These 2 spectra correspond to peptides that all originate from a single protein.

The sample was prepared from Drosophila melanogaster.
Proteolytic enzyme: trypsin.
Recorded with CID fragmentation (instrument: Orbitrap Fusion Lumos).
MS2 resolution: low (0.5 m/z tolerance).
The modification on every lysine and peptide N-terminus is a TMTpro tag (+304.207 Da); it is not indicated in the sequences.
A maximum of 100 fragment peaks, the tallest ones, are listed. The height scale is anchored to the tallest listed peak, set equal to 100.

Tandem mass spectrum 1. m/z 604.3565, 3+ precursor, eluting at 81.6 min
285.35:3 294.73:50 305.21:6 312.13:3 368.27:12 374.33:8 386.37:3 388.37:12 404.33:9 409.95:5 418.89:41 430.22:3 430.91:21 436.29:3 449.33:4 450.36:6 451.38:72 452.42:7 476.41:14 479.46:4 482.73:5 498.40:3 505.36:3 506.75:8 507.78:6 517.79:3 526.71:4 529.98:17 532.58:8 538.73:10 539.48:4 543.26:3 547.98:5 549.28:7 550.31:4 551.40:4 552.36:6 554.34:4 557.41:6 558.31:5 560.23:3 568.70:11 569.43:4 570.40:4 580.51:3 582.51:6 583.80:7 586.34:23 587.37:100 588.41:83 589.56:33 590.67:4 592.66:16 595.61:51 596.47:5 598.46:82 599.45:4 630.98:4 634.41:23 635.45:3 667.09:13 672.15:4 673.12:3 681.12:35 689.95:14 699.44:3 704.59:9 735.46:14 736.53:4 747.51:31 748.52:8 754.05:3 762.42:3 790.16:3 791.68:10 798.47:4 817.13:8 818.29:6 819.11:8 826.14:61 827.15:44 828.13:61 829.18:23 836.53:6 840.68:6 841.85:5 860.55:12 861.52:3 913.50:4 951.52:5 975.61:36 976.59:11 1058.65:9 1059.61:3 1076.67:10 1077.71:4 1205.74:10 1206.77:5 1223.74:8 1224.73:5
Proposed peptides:
* VTELLDTFHK, probability 99%
Peak annotations: y2 2+ 294.73 | y3 2+ 368.27 | b1 404.33 | y4 2+ 418.89 | b5 2+ 430.91 | y1 451.38 | y1 isotope 452.42 | y5 2+ 476.41 | b2 505.36 | b7-H2O 2+ 529.98 | b7 2+ 538.73 | y2 588.41 | p-H2O 3+ 598.46 | b3 634.41 | b3 isotope 635.45 | b9 2+ 681.12 | y9 2+ 704.59 | y3 735.46 | y3 isotope 736.53 | b4 747.51 | b4 isotope 748.52 | y4 836.53 | b5 860.55 | b5 isotope 861.52 | y5 951.52 | b6 975.61 | b6 isotope 976.59 | b7-H2O 1058.65 | b7-H2O isotope 1059.61 | b7 1076.67 | b7 isotope 1077.71 | b8-H2O 1205.74 | b8-H2O isotope 1206.77 | b8 1223.74 | b8 isotope 1224.73

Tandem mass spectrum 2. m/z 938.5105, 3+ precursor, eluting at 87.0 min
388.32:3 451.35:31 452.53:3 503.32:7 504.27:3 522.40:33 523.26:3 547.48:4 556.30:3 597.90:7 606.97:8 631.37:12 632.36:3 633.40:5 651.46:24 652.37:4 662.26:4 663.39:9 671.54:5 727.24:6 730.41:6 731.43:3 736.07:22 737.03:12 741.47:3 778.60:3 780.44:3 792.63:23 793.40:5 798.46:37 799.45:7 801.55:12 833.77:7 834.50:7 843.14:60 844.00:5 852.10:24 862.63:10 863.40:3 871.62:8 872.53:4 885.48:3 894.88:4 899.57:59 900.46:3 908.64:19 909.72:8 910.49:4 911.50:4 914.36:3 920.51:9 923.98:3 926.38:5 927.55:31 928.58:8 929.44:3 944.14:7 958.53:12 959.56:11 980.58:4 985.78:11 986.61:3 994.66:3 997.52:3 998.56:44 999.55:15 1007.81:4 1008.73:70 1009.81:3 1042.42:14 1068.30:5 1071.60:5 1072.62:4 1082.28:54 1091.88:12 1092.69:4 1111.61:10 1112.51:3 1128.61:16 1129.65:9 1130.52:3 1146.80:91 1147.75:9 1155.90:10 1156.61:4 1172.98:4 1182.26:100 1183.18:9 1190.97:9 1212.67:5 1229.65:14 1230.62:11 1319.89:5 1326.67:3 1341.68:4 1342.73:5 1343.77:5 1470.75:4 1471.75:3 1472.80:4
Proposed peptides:
* TVHVVESSSIEETIAEFEAK, probability 99%
Peak annotations: y1 451.35 | y1 isotope 452.53 | y2 522.40 | y2 isotope 523.26 | y8 2+ or b9-H2O 2+ 606.97 | y3-H2O 633.40 | y3 651.46 | y3 isotope 652.37 | b10-H2O 2+ 663.39 | y10 2+ 736.07 | b4 741.47 | y4-H2O 780.44 | y11 2+ or b12-H2O 2+ 792.63 | y4 798.46 | y4 isotope 799.45 | b12 2+ 801.55 | b13-H2O 2+ 843.14 | b13 2+ 852.10 | b14-H2O 2+ 899.57 | b14 2+ 908.64 | y5 927.55 | y5 isotope 928.58 | b15 2+ 944.14 | y6-H2O 980.58 | y6 998.56 | y6 isotope 999.55 | b16 2+ 1008.73 | b17 2+ 1082.28 | y7 1111.61 | y7 isotope 1112.51 | b18 2+ 1146.80 | b19 2+ 1182.26 | y9 1341.68 | b10 1343.77 | y10 1470.75 | y10 isotope 1471.75 | b11 1472.80

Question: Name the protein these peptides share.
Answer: Ankyrin 2, isoform U (Ank2, M9MRX4).